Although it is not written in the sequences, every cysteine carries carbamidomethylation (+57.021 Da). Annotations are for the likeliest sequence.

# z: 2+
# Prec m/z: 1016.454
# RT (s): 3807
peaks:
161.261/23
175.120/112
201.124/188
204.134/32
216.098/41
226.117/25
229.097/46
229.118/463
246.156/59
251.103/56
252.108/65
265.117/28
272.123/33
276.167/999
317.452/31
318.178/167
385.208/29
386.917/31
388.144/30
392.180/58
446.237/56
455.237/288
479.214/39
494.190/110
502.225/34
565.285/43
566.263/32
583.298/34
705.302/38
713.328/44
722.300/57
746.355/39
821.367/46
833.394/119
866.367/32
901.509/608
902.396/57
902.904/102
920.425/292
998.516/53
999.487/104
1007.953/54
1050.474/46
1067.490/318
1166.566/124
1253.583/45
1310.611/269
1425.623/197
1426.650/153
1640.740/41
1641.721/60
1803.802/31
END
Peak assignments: 201.124 -> a2; 204.134 -> y2; 216.098 -> SQ internal; 229.118 -> b2; 251.103 -> YS internal; 252.108 -> HN internal; 318.178 -> y3; 388.144 -> SQDG internal; 392.180 -> b3; 455.237 -> y4; 479.214 -> b4; 494.190 -> YSQD internal; 566.263 -> y5-NH3; 583.298 -> y5; 713.328 -> y13++; 722.300 -> b6; 746.355 -> y6; 833.394 -> y7; 866.367 -> b8; 902.396 -> y16++; 902.904 -> y16++ iso1; 920.425 -> y8; 1007.953 -> precursor-NH3++; 1050.474 -> y9-NH3; 1067.490 -> y9; 1166.566 -> y10; 1253.583 -> y11; 1310.611 -> y12; 1425.623 -> y13; 1640.740 -> y15; 1803.802 -> y16
Putative peptide: VEYSQDGSVFSSYQHNGK
ID confidence: 99%
PTMs: none
Share of listed intensity explained: 57%
Cleavages seen: 15 of 17
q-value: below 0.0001
Protein match: F5/8 type C domain-containing protein (NEMVEDRAFT_v1g129973, A7SSH2)
Protein positions: 463-480
Order taken from the database: V1-E2, G17-K18

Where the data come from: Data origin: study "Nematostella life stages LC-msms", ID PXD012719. Organism: Nematostella vectensis. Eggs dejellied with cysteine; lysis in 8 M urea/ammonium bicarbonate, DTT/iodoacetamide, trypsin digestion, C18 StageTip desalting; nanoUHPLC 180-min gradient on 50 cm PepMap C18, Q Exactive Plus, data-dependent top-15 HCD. enzyme=trypsin. MS/MS fragmentation: HCD.